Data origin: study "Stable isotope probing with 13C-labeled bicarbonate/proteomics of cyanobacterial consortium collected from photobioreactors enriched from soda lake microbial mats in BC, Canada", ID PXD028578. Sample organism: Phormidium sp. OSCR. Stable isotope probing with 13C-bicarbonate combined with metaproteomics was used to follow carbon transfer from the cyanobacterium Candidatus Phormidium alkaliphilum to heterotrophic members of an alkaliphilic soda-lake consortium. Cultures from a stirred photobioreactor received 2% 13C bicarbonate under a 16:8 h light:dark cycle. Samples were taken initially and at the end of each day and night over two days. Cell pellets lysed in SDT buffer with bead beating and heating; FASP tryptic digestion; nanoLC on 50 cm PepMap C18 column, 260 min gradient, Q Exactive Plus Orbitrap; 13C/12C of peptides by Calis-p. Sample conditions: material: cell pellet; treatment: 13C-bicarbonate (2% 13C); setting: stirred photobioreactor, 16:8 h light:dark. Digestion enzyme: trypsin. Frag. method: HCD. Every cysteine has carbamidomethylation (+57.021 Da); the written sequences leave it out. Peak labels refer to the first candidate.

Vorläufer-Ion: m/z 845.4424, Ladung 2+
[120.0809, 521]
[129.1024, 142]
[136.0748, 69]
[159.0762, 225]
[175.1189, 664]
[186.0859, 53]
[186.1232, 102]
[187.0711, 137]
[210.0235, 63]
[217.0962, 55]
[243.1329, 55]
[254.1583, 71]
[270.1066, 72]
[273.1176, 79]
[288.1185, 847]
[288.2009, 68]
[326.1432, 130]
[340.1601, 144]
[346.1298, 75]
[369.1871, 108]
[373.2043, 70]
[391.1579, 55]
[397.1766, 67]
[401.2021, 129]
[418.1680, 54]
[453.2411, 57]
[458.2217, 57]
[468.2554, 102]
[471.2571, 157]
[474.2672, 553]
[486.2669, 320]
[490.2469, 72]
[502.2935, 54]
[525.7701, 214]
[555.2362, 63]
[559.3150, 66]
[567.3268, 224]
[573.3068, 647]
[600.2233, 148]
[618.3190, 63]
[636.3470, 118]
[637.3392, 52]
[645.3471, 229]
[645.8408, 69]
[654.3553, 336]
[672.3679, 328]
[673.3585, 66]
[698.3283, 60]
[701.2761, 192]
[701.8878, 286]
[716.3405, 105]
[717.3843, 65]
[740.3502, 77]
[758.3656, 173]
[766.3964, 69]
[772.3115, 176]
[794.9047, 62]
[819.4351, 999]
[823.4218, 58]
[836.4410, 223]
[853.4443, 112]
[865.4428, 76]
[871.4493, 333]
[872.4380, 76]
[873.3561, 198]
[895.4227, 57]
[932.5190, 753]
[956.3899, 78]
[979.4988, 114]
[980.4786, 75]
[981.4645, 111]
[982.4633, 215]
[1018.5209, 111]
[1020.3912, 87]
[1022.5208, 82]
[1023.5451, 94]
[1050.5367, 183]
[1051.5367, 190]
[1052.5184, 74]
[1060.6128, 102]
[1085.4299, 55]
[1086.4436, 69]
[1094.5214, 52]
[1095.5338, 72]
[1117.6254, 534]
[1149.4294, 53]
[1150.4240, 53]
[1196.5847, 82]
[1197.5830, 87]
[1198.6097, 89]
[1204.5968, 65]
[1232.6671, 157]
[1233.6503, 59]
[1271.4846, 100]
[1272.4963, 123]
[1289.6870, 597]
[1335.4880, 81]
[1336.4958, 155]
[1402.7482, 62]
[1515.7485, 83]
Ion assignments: 120.0809: immonium F, 159.0762: b2, 175.1189: y1, 186.1232: internal GK, 187.0711: internal GE, 243.1329: internal EI, 270.1066: b3-18, 273.1176: y2-17, 288.1185: b3, 401.2021: b4, 458.2217: b5, 468.2554: y4-18, 486.2669: y4, 555.2362: b6-18, 559.3150: y10^2, 573.3068: y5, 636.3470: y12-18^2, 645.3471: y12^2, 654.3553: y6-18, 672.3679: y6, 701.8878: y13^2, 740.3502: b8-18, 758.3656: b8, 819.4351: y7, 836.4410: precursor-18^2, 853.4443: b9-18, 871.4493: b9, 932.5190: y8, 1018.5209: b10, 1060.6128: y9, 1117.6254: y10, 1232.6671: y11, 1289.6870: y12, 1402.7482: y13, 1515.7485: b15
Peptide candidates:
1) TGEIGDGKIFVSPVDR (0.99)
Modifications: none; Calculated mass: 1688.8733 Da; Observed mass: 1688.870 Da